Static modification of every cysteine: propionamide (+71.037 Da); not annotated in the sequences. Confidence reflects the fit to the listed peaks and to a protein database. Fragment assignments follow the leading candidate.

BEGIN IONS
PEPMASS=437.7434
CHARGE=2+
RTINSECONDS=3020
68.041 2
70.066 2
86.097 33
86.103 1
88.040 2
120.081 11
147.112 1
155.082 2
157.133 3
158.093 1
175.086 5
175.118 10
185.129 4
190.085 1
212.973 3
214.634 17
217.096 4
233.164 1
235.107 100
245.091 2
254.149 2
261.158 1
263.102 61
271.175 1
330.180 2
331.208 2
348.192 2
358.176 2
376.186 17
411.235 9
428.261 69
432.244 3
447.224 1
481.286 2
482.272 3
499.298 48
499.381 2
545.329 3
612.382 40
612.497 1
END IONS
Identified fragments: [(175.118, "y1"), (331.208, "y3"), (428.261, "y4"), (214.634, "y4(2+)"), (499.298, "y5"), (612.382, "y6"), (263.102, "b2"), (376.186, "b3"), (447.224, "b4"), (158.093, "y1-NH3"), (411.235, "y4-NH3"), (482.272, "y5-NH3"), (245.091, "b2-H2O"), (358.176, "b3-H2O"), (88.040, "a1"), (235.107, "a2"), (348.192, "a3"), (155.082, "internal PG"), (157.133, "internal LA-CO"), (185.129, "internal LA"), (233.164, "internal FL-CO"), (254.149, "internal PGV"), (261.158, "internal FL"), (70.066, "immonium P"), (86.097, "immonium L/I"), (120.081, "immonium F")]
Best candidate: DFLAPGVR
Est. probability: 0.99
Next best: none in contention
Theoretical neutral mass: 873.4709 Da
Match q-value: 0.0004
Neutral mass: 873.472 Da
Order not fixed by the main ion series: D1-F2, G6-V7

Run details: Organism of origin: Bos taurus. Sample details: strain: German Holstein; material: kidney cortex and medulla; medium: total mixed ration, 15% crude protein. Peptides were generated by digestion with trypsin. Note that the instrument was Q Exactive HF.